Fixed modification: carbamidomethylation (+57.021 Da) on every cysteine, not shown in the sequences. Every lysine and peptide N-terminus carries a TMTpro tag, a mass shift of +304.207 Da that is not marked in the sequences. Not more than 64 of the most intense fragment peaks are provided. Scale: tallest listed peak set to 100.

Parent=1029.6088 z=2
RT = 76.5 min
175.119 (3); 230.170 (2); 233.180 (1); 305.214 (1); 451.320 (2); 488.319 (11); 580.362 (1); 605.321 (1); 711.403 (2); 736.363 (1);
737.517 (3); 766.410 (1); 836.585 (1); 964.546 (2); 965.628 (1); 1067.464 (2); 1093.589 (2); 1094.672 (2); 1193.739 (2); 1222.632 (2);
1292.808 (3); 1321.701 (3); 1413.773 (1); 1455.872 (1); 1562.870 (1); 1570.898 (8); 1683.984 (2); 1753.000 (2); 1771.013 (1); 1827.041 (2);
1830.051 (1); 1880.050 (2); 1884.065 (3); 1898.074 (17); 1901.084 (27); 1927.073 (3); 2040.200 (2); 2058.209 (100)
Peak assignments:
- prec, 2058.209
- y4, 488.319
- b8, 1570.898
- y11, 1321.701
- b1, 737.517
- b6, 1292.808
- y1, 175.119
- b5, 1193.739
- y8, 964.546
- b10-H2O, 1753.000
- b4, 1094.672
- y10, 1222.632
- y9, 1093.589
- b9, 1683.984
- b7, 1455.872
- b10, 1771.013
- b3, 965.628
- b2, 836.585
- y6, 766.410
- whole tag, 305.214
Suggested sequence: KVEEVVYDLSIR - 99%
PTMs: only the fixed ones | Chemical formula: C81[13C]14H158N18[15N]4O27 | Backbone bonds with an ion: 11 of 11 | Neutral mass: 2057.203 Da

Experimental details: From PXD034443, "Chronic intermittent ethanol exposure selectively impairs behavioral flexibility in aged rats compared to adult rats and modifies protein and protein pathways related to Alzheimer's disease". The specimen is from Rattus norvegicus. Conditions of this sample: material: hippocampus; time: aged (70 weeks old at start); tmt mix: ethanol gavage and water gavage rats; fraction: 4. The enzyme used for digestion was trypsin. Source instrument: Q Exactive HF.